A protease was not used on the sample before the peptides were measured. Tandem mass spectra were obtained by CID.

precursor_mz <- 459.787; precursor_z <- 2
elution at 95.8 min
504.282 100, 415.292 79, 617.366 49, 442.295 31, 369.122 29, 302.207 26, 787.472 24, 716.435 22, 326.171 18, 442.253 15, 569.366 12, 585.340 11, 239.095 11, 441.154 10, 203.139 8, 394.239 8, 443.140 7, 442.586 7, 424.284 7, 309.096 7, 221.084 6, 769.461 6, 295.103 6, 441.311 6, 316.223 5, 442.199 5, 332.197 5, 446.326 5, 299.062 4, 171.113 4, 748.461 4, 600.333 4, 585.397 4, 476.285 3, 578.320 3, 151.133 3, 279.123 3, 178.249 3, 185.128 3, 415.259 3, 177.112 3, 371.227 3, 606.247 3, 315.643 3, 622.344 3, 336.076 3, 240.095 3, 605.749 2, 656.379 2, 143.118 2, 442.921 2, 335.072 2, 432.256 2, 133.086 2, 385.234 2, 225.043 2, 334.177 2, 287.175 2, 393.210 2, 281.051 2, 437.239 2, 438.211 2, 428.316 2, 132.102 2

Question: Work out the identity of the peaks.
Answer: y1 (132.102), y2 (203.139), y3 (302.207), y4 (415.292), y6 (585.397), y7 (748.461), b2 (171.113), b3 (334.177), b5 (504.282), b6 (617.366), b7 (716.435), b8 (787.472), y2-18 (185.128), b8-18 (769.461), a2 (143.118), a5 (476.285)

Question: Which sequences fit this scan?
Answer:
- GLYGLIVAL (prob. 99%)

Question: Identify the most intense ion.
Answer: Ion b5 is the peak at m/z 504.282: the first 5 residues (GLYGL), charge 1+.

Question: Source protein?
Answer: V-type proton ATPase 16 kDa proteolipid subunit c (ATP6V0C, P27449), residues 142 to 150.

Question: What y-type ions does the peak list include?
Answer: y1, y2, y3, y4, y6 and y7.

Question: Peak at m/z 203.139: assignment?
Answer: Assignment for m/z 203.139: y2, i.e. the last 2 residues (AL), charge 1+.